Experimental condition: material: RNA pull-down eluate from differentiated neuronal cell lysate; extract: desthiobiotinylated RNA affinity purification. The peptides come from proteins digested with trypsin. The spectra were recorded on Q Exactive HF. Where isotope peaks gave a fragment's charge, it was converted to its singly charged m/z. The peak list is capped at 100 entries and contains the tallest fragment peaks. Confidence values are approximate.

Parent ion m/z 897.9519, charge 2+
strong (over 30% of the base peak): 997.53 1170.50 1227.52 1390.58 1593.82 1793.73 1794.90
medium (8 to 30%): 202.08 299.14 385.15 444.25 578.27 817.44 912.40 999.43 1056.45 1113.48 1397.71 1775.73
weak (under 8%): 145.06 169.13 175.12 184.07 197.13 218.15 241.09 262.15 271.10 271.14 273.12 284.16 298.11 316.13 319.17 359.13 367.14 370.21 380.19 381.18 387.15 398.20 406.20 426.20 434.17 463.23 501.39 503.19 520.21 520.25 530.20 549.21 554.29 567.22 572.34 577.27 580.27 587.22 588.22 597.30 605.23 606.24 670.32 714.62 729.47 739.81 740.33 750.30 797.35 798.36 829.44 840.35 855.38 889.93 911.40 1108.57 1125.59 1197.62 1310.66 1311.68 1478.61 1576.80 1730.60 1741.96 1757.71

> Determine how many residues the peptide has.
The peptide is 18 residues long.

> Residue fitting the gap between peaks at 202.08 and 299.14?
The match is proline (P): gap 97.06, residue mass 97.05.

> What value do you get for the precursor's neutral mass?
Take the m/z, subtract 1.00728, multiply what remains by 2, and you get 1793.889 Da.

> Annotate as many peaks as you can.
b2-H2O 184.07, b2 202.08, y2 218.15, a3 271.14, int(SNA) 273.12, int(PVS) 284.16, b3 299.14, a4 370.21, b4-H2O 380.19, b4-NH3 381.18, b4 398.20, int(PAGAE) 426.20, y4 444.25, y11-H2O 2+ 554.29, y5 572.34, int(PVSNAQ) 597.30, b7 670.32, y8 829.44, y10 997.53, y11-NH3 1108.57, y11 1125.59, y14 1397.71, y16-NH3 1576.80, y16 1593.82, p 1794.90

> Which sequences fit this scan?
* SNPVSNAQPAGAEKPEAK | 99%